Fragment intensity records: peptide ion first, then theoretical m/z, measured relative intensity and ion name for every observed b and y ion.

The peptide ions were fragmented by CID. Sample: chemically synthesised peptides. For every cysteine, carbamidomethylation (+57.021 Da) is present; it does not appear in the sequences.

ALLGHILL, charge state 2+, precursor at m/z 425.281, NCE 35
132.102	140	y1
185.128	320	b2
245.186	40	y2
298.213	90	b3
333.221	170	y6++
358.270	10	y3
359.734	280	b7++
389.763	60	y7++
492.293	20	b5
495.329	20	y4
552.350	250	y5
605.377	110	b6
665.434	999	y6
718.461	719	b7

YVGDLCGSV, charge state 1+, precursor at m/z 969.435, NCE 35
422.170	463	y4
435.187	183	b4
535.254	341	y5
548.271	402	b5
650.281	61	y6
707.303	609	y7
708.302	792	b6
765.324	439	b7
806.371	195	y8
852.356	999	b8

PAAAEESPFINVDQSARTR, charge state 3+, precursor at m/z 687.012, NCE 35
240.134	50	b3
311.171	40	b4
359.701	40	y6++
440.214	50	b5
523.771	10	y9++
569.257	40	b6
656.289	30	b7
702.373	220	y12++
718.395	40	y6
745.889	370	y13++
810.410	490	y14++
874.932	500	y15++
892.434	10	b17++
910.450	529	y16++
945.969	999	y17++
981.487	270	y18++

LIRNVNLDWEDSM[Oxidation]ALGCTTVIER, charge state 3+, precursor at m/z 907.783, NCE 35
304.162	60	y2
355.719	40	b6++
359.708	10	y6++
383.277	20	b3
412.261	30	b7++
417.246	290	y3
439.724	20	y7++
468.234	20	y8++
469.775	20	b8++
497.319	40	b4
516.314	150	y4
524.776	20	y9++
560.295	50	y10++
562.814	30	b9++
596.388	90	b5
617.362	100	y5
627.336	50	b10++
677.329	40	y12++
684.849	20	b11++
710.431	60	b6
718.409	150	y6
728.365	100	b12++
734.842	50	y13++
799.363	80	y14++
801.883	120	b13++
823.515	170	b7
837.401	450	b14++
878.440	300	y7
892.403	310	y15++
893.943	559	b15++
922.454	80	b16++
935.461	999	y8
938.542	330	b8
949.917	60	y16++
1002.469	90	b17++
1006.459	50	y17++
1048.546	300	y9
1052.993	100	b18++
1063.480	110	y18++
1103.517	130	b19++
1113.014	70	y19++
1119.583	170	y10
1124.621	80	b9
1153.051	619	b20++
1170.036	30	y20++
1209.593	240	b21++
1248.086	30	y21++
1253.664	80	b10
1266.618	30	y11
1274.115	230	b22++
1304.628	30	y22++
1353.650	40	y12
1368.691	40	b11
1455.723	20	b12
1468.677	30	y13
1602.758	40	b13

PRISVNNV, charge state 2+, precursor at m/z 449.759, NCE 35
232.129	350	y2
254.161	300	b2
334.198	300	b6++
346.172	300	y3
367.245	150	b3
401.233	100	y7++
454.277	150	b4
553.346	799	b5
645.357	200	y6
667.389	999	b6
781.432	400	b7

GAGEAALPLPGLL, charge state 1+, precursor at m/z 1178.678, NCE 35
399.260	350	y4
457.204	20	b6
512.344	10	y5
570.288	130	b7
609.397	999	y6
667.341	130	b8
722.481	190	y7
780.425	899	b9
793.518	40	y8
864.555	30	y9
877.478	40	b10
934.499	90	b11
1047.583	689	b12
1050.619	50	y11
1121.656	20	y12

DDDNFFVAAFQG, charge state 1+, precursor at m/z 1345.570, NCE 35
493.241	20	y5
592.309	20	y6
607.199	10	b5
739.377	70	y7
754.268	40	b6
853.336	210	b7
886.446	30	y8
924.373	270	b8
995.411	669	b9
1000.489	20	y9
1115.516	20	y10
1142.479	999	b10
1230.543	20	y11
1270.537	679	b11